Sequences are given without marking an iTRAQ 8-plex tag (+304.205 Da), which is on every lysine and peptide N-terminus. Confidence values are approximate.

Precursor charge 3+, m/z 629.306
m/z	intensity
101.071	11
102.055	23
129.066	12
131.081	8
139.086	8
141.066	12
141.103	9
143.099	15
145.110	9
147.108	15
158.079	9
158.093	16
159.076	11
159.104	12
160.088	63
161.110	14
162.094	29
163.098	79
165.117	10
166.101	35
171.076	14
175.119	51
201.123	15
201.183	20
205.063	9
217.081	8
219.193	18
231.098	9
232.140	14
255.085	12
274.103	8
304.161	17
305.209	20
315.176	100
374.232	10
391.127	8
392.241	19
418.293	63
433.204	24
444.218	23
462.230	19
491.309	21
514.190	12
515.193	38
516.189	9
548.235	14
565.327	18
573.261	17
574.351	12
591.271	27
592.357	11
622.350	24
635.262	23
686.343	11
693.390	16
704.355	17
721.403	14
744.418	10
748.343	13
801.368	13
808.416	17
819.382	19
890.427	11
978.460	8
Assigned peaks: 175.119 -> y1 +R; 232.140 -> y2 +G; 462.230 -> y4 +ET; 591.271 -> y5 +E; 704.355 -> y6 +L; 819.382 -> y7 +D; 890.427 -> y8 +A; 418.293 -> b1 +I; 565.327 -> b2 +M(ox); 622.350 -> b3 +G; 693.390 -> b4 +A; 808.416 -> b5 +D; 158.093 -> y1-NH3; 315.176 -> y3-H2O; 444.218 -> y4-H2O; 573.261 -> y5-H2O; 686.343 -> y6-H2O; 801.368 -> y7-H2O; 744.418 -> b5-CH4SO; 274.103 -> int. SAD; 391.127 -> int. M(ox)GAD; 102.055 -> imm(E); 305.209 -> cleaved tag
Assignment: IM(ox)GADTSADLEETGR (0.99)
Chemical formula: C69[13C]7H128N21[15N]O31S
Bonds covered: 12 of 14
Precursor neutral mass: 1884.896 Da
Order not shown by the fragments: T6-S7, E12-T13

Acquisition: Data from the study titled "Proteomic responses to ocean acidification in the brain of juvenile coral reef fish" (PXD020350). The material is from Acanthochromis polyacanthus. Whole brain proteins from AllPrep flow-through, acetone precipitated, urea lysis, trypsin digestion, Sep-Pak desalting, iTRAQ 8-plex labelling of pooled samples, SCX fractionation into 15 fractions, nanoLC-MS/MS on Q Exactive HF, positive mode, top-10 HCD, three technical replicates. The sample: material: whole brain; time: juvenile, 5 weeks old; extract: protein, tryptic peptides, SCX fractionated; mixed channels: control and elevated CO2 (short-term, long-term, inter-generational) for sensitive and tolerant parental phenotypes. Protease for the digest: trypsin. Instrument | Q Exactive HF.